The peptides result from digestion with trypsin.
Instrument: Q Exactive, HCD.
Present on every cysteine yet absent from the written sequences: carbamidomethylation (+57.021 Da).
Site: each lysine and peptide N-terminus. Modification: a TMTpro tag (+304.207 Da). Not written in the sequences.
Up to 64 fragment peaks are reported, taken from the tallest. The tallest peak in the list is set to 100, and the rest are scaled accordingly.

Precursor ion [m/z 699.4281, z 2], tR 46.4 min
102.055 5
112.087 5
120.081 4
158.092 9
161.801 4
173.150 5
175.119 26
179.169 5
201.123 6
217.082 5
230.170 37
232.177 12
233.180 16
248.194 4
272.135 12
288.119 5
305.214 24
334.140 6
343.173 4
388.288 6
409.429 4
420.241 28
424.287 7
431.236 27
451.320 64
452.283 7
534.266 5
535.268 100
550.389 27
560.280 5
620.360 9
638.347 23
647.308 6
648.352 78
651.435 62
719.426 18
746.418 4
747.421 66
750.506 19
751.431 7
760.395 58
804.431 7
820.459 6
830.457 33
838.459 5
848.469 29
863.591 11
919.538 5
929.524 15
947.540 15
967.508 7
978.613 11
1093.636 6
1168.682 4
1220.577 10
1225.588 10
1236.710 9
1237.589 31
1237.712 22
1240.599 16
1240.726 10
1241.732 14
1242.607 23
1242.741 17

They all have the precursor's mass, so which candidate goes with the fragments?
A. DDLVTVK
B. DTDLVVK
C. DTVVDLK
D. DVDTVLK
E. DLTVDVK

A (DDLVTVK).

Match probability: 99%
Peak annotations: 201.12 internal VT; 305.21 intact tag; 420.24 b1; 451.32 y1; 535.27 b2; 550.39 y2; 620.36 a3; 648.35 b3; 651.44 y3; 719.43 a4; 747.42 b4; 750.51 y4; 830.46 b5-H2O; 848.47 b5; 863.59 y5; 919.54 a6; 929.52 b6-H2O; 947.54 b6; 978.61 y6
Probable co-eluting peptide: FADLSEAANR, charge 2, m/z 699.37; its peaks: 175.12 y1; 431.24 y4; 560.28 y5; 638.35 b3; 647.31 y6; 751.43 b4; 760.40 y7; 838.46 b5; 967.51 b6